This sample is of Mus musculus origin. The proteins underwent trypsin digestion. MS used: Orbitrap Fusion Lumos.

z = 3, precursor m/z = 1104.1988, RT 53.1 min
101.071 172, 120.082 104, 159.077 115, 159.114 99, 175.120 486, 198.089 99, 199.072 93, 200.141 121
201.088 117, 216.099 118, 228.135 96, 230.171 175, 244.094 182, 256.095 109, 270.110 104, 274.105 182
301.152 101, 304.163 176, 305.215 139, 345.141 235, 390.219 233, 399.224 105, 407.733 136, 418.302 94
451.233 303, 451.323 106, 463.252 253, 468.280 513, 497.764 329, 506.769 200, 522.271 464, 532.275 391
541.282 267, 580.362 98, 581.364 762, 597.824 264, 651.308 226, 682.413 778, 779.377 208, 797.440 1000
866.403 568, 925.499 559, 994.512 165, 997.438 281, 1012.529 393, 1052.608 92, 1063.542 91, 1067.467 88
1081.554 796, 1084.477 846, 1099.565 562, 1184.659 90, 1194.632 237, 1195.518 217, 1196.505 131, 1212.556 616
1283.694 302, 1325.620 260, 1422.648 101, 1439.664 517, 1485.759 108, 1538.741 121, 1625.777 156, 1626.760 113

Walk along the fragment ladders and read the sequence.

Converting the precursor at m/z 1104.1988 (3+) to neutral mass gives 3309.575 Da.

y-ion ladder, read starting at the C-terminus, from H2O plus a proton (19.018):
y1 175.120: +156.102 = R
y2 304.163: +129.043 = E
y3 451.233: +147.070 = F
y4 522.271: +71.038 = A
y5 651.308: +129.037 = E
y6 779.377: +128.069 = Q
y7 866.403: +87.026 = S
y8 997.438: +131.035 = M
y9 1084.477: +87.039 = S
y11 1325.620: +241.143 = possibly L/I + Q
y12 1439.664: +114.044 = N
y13 1538.741: +99.077 = V
y14 1625.777: +87.036 = S
Final y -> MH+: 1684.80 = a gap, left open

b-ion series, N-terminus onward, starting at 1.007 (a proton):
b1 468.280: +467.273 = Y with the terminal +304.21
b2 581.364: +113.084 = L/I
b3 682.413: +101.049 = T
b4 797.440: +115.027 = D
b5 925.499: +128.059 = Q
b6 1012.529: +87.030 = S
b7 1099.565: +87.036 = S
b9 1283.694: +184.129 = possibly A + L/I
b11 1485.759: +202.065 = possibly A + M, or D + S

b 1485.759 plus y 1625.777 differs from the neutral mass plus two protons by 200.05 = a gap, left open

From these steps alone: [+304.2071]-YLTDQSS{184.129}{202.065}{200.05}SVN{241.143}SMSQEAFER. L = Leu or Ile.

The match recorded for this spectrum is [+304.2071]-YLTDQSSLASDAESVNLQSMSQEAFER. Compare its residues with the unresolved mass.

LA weighs 184.121, for the gap of 184.129.
SD weighs 202.059, for the gap of 202.065.
AE weighs 200.080, for the gap of 200.05.
LQ weighs 241.143, for the gap of 241.143.
The peptide's calculated mass is 3309.563 Da.

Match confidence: confident, 99%
Fragment matches: 101.071 [Q immonium], 120.082 [F immonium], 159.077 [int. AS], 175.120 [y1], 198.089 [int. QS-H2O], 200.141 [int. NL-CO], 201.088 [int. AE], 216.099 [int. QS], 228.135 [int. NL], 244.094 [int. DQ], 256.095 [int. ASD-H2O], 274.105 [int. ASD], 301.152 [int. SVN], 304.163 [y2], 305.215 [intact tag], 345.141 [int. TDQ], 451.233 [y3], 468.280 [b1], 522.271 [y4], 581.364 [b2], 651.308 [y5], 682.413 [b3], 779.377 [y6], 797.440 [b4], 866.403 [y7], 925.499 [b5], 994.512 [b6-H2O], 997.438 [y8], 1012.529 [b6], 1081.554 [b7-H2O], 1084.477 [y9], 1099.565 [b7], 1194.632 [b8-H2O], 1195.518 [y10-NH3], 1283.694 [b9], 1325.620 [y11], 1422.648 [y12-NH3], 1439.664 [y12], 1485.759 [b11], 1538.741 [y13], 1625.777 [y14]